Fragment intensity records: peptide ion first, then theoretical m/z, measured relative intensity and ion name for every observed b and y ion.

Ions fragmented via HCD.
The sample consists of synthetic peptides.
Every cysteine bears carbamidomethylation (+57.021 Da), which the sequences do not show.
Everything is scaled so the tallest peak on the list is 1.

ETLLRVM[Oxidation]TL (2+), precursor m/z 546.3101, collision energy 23
pic 132.102 / 0.484 <y1>
pic 231.098 / 0.347 <b2>
pic 233.150 / 1.000 <y2>
pic 344.182 / 0.169 <b3>
pic 380.185 / 0.190 <y3>
pic 431.265 / 0.148 <y7^2>
pic 479.253 / 0.194 <y4>
pic 480.763 / 0.144 <b8^2>
pic 613.367 / 0.240 <b5>
pic 635.354 / 0.769 <y5>
pic 748.439 / 0.635 <y6>
pic 859.471 / 0.571 <b7>
pic 861.523 / 0.791 <y7>
pic 960.518 / 0.138 <b8>

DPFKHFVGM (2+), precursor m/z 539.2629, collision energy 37
pic 150.058 / 1.000 <y1>
pic 207.080 / 0.944 <y2>
pic 213.087 / 0.363 <b2>
pic 306.148 / 0.120 <y3>
pic 313.158 / 0.125 <b5^2>
pic 360.155 / 0.139 <b3>
pic 386.692 / 0.196 <b6^2>
pic 433.223 / 0.073 <y7^2>
pic 436.227 / 0.087 <b7^2>
pic 453.217 / 0.043 <y4>
pic 481.749 / 0.712 <y8^2>
pic 488.250 / 0.203 <b4>
pic 590.276 / 0.568 <y5>
pic 625.309 / 0.381 <b5>
pic 718.370 / 0.447 <y6>
pic 772.378 / 0.542 <b6>
pic 865.439 / 0.355 <y7>
pic 871.446 / 0.097 <b7>

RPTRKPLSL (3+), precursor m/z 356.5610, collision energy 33
pic 132.102 / 1.000 <y1>
pic 219.134 / 0.556 <y2>
pic 254.161 / 0.089 <b2>
pic 256.159 / 0.246 <b4^2>
pic 320.206 / 0.684 <b5^2>
pic 355.209 / 0.139 <b3>
pic 368.732 / 0.220 <b6^2>
pic 425.275 / 0.397 <b7^2>
pic 429.271 / 0.062 <y4>
pic 456.287 / 0.045 <y8^2>
pic 468.791 / 0.275 <b8^2>
pic 511.310 / 0.167 <b4>
pic 849.542 / 0.041 <b7>
pic 911.567 / 0.068 <y8>

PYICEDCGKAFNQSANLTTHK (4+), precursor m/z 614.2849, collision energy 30
pic 147.113 / 0.576 <y1>
pic 261.123 / 0.703 <b2>
pic 284.172 / 0.252 <y2>
pic 357.201 / 0.198 <y6^2>
pic 374.207 / 0.266 <b3>
pic 385.219 / 0.226 <y3>
pic 436.235 / 0.253 <y8^2>
pic 486.267 / 0.789 <y4>
pic 487.260 / 0.210 <y13^3>
pic 534.238 / 0.266 <b4>
pic 599.351 / 0.390 <y5>
pic 663.281 / 0.176 <b5>
pic 671.284 / 0.408 <b11^2>
pic 694.311 / 0.272 <y18^3>
pic 713.394 / 1.000 <y6>
pic 728.305 / 0.482 <b12^2>
pic 778.308 / 0.215 <b6>
pic 784.431 / 0.616 <y7>
pic 871.463 / 0.308 <y8>

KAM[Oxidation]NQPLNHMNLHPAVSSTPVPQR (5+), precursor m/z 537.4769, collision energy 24
pic 175.119 / 0.035 <y1>
pic 200.619 / 0.130 <y3^2>
pic 298.679 / 0.112 <y5^2>
pic 303.178 / 0.018 <y2>
pic 349.203 / 0.003 <y6^2>
pic 400.230 / 1.000 <y3>
pic 499.299 / 0.036 <y4>
pic 515.919 / 0.004 <b13^3>
pic 525.761 / 0.009 <b9^2>
pic 548.270 / 0.002 <b14^3>
pic 571.949 / 0.040 <b15^3>
pic 589.276 / 0.009 <b5>
pic 591.281 / 0.003 <b10^2>
pic 596.352 / 0.159 <y5>
pic 604.971 / 0.112 <b16^3>
pic 628.988 / 0.011 <y17^3>
pic 633.982 / 0.136 <b17^3>
pic 662.993 / 0.070 <b18^3>
pic 686.329 / 0.005 <b6>
pic 696.675 / 0.145 <b19^3>
pic 704.845 / 0.009 <b12^2>
pic 729.026 / 0.003 <b20^3>
pic 762.049 / 0.003 <b21^3>
pic 773.374 / 0.061 <b13^2>
pic 799.413 / 0.003 <b7>
pic 857.419 / 0.009 <b15^2>
pic 906.953 / 0.009 <b16^2>
pic 913.456 / 0.005 <b8>
pic 950.469 / 0.006 <b17^2>
pic 993.985 / 0.010 <b18^2>
pic 1044.509 / 0.005 <b19^2>

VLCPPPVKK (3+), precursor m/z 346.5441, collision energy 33
pic 147.113 / 0.576 <y1>
pic 213.160 / 0.118 <b2>
pic 275.208 / 0.293 <y2>
pic 284.694 / 0.177 <y5^2>
pic 333.221 / 0.151 <y6^2>
pic 373.190 / 0.131 <b3>
pic 374.276 / 0.070 <y3>
pic 413.236 / 0.022 <y7^2>
pic 470.243 / 0.021 <b4>
pic 471.329 / 0.435 <y4>
pic 568.382 / 1.000 <y5>
pic 665.434 / 0.371 <y6>

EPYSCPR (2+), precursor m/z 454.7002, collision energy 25
pic 175.119 / 0.039 <y1>
pic 227.103 / 0.010 <b2>
pic 260.121 / 0.021 <y4^2>
pic 272.172 / 0.609 <y2>
pic 341.652 / 0.425 <y5^2>
pic 390.179 / 0.155 <y6^2>
pic 432.202 / 0.521 <y3>
pic 519.234 / 1.000 <y4>
pic 682.298 / 0.767 <y5>
pic 779.350 / 0.007 <y6>

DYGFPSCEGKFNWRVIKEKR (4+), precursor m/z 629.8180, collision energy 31
pic 175.119 / 0.142 <y1>
pic 279.098 / 0.165 <b2>
pic 303.214 / 0.131 <y2>
pic 336.119 / 0.239 <b3>
pic 557.846 / 0.201 <y8^2>
pic 646.344 / 0.052 <y15^3>
pic 678.695 / 1.000 <y16^3>
pic 727.718 / 0.116 <y17^3>
pic 746.725 / 0.202 <y18^3>
pic 780.960 / 0.071 <y12^2>
pic 845.481 / 0.061 <y13^2>
pic 925.496 / 0.056 <y14^2>
pic 969.012 / 0.081 <y15^2>
pic 1017.539 / 0.096 <y16^2>

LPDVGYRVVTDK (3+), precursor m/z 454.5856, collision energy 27
pic 147.113 / 0.071 <y1>
pic 211.144 / 0.029 <b2>
pic 262.140 / 0.035 <y2>
pic 326.171 / 0.010 <b3>
pic 363.187 / 0.039 <y3>
pic 425.239 / 0.005 <b4>
pic 440.748 / 0.005 <y7^2>
pic 462.256 / 0.006 <y4>
pic 469.259 / 0.074 <y8^2>
pic 518.793 / 0.263 <y9^2>
pic 576.306 / 0.412 <y10^2>
pic 608.322 / 0.007 <b11^2>
pic 624.833 / 1.000 <y11^2>
pic 717.425 / 0.005 <y6>
pic 880.489 / 0.005 <y7>
pic 937.510 / 0.038 <y8>
pic 1036.579 / 0.021 <y9>
pic 1151.605 / 0.015 <y10>